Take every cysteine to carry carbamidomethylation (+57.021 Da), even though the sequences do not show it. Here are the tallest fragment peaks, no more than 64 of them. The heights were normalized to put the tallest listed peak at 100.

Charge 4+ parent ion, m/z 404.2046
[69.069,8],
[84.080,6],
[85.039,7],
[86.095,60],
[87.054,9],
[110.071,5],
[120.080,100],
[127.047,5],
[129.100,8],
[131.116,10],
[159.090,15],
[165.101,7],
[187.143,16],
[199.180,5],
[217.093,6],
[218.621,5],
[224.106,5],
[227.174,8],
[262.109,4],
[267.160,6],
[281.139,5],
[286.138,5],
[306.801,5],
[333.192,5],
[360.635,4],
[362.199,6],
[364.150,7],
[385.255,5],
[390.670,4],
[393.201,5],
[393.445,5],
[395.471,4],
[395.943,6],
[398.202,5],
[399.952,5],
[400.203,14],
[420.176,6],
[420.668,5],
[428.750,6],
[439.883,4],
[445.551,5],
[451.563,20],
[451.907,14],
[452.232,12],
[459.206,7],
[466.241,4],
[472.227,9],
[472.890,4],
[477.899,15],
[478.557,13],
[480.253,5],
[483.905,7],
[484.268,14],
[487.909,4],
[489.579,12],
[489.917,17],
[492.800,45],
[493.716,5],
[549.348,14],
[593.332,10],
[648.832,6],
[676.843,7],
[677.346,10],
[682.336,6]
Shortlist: {"FNGGGHLNHSIFWK": "45%", "FNGGGHINHSIFWK": "45%"}
Labelled peaks for the first candidate:
120.080 F immonium
86.095 L/I immonium
451.563 y12^3
489.917 y13^3 13C
159.090 W immonium
489.579 y13^3
677.346 y12^2 13C
87.054 N immonium
676.843 y12^2
459.206 b9-NH3^2
84.080 K-NH3 immonium
480.253 y3
399.952 p-NH3^4
333.192 y2
110.071 H immonium
466.241 y7^2
390.670 b8-NH3^2

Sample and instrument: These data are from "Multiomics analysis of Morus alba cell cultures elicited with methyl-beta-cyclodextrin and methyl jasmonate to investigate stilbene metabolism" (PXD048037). Source species: Morus alba. Conditions of this sample: material: suspension culture cells; extract: total protein, phenol extraction, tryptic digest. The digest was prepared with trypsin. The peptide ions were fragmented by CID; the mass spectrometer was 6550 iFunnel Q-TOF LC/MS.